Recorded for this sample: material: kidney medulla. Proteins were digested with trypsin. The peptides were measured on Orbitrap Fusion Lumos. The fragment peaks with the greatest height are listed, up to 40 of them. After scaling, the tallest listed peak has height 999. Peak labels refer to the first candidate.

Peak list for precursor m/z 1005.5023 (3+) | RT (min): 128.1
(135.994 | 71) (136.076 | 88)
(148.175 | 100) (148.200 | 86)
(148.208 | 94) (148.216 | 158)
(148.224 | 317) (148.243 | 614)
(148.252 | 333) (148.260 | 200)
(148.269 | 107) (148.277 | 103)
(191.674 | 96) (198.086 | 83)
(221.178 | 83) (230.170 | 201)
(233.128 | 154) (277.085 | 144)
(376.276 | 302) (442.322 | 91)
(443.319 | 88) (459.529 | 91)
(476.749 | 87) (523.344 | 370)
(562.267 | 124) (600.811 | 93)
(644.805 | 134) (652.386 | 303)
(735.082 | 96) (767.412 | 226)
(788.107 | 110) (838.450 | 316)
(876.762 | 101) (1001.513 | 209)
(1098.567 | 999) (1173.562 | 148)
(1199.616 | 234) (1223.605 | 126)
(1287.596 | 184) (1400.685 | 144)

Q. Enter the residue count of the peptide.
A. The peptide is 24 residues long.

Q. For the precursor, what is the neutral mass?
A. Neutral mass: 3013.485 Da; formula: (m/z − 1.00728) × 3.

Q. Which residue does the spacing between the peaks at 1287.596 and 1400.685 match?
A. They sit 113.089 apart, and that matches leucine or isoleucine (L/I) (residue mass 113.084).

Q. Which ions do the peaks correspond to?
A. imm Y = 136.076; intact tag = 230.170; b2 = 277.085; y1 = 376.276; y2 = 523.344; y3 = 652.386; y4 = 767.412; y5 = 838.450; y6 = 1001.513; y7 = 1098.567; b10 = 1173.562; y8 = 1199.616; b11-CH4SO = 1223.605; b11 = 1287.596; b12 = 1400.685

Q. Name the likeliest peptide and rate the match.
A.
1. M(ox)EAVLRENVDNLQSSLTPYADEFK(tmt) (99%)

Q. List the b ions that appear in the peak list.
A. b2, b10, b11 and b12.

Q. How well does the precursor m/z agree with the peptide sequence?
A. The calculated m/z is 1005.5041, so the error is -1.8 ppm.

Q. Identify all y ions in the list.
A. y1, y2, y3, y4, y5, y6, y7 and y8.